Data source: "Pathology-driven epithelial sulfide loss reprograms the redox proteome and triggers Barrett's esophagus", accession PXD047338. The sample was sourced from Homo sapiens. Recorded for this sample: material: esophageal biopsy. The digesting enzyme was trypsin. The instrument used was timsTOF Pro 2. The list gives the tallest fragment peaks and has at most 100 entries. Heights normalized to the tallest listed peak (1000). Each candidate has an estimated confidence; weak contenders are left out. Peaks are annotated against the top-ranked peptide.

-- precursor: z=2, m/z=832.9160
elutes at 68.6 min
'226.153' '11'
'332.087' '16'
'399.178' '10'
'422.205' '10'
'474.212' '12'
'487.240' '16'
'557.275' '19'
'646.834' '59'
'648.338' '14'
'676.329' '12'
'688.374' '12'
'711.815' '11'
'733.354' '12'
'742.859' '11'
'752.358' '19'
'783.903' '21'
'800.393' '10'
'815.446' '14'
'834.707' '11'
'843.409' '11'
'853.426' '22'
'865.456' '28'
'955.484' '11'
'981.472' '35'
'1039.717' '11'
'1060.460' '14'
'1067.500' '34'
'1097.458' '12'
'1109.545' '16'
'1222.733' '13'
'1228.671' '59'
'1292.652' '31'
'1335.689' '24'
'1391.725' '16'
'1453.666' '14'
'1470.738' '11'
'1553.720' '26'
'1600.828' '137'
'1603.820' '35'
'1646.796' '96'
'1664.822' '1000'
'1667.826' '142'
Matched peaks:
- 646.83: y10^2+
- 752.36: y6
- 800.39: b7
- 865.46: y7
- 1067.50: y8
- 1228.67: y10-CH4SO
- 1292.65: y10
- 1391.73: y11
- 1664.82: parent
Top hit: GTDVPKW[+15.9949]ISIM[+15.9949]TER
Confidence: 40%
Alternative assignments: none
Observed mass: 1663.817 Da